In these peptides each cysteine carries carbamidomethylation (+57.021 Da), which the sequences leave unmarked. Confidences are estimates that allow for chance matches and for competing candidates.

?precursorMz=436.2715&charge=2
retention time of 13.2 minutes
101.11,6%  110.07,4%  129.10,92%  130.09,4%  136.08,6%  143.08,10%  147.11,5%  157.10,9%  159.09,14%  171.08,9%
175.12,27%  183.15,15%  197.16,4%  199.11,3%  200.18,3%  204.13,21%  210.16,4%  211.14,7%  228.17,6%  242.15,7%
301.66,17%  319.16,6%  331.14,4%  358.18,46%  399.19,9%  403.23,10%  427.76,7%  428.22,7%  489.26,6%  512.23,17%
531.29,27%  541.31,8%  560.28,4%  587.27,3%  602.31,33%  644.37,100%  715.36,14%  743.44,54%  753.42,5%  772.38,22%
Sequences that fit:
1. KVIQIDR - 50%
2. KVLQIDR - 50%
Measured neutral mass: 870.528 Da
Labelled peaks (best match): [(644.37, "y5"), (743.44, "y6"), (531.29, "y4"), (175.12, "y1"), (403.23, "y3"), (211.14, "b2-NH3"), (427.76, "parent-NH3^2"), (101.11, "a1"), (228.17, "b2"), (210.16, "b2-H2O"), (200.18, "a2")]

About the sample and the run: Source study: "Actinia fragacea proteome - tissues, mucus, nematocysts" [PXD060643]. Sample species: Actinia fragacea. Sample conditions: extract: SDT buffer protein extract, trypsin digest. The protein sample was treated with trypsin for digestion. The instrument was Q Exactive HF, and the fragmentation method was HCD.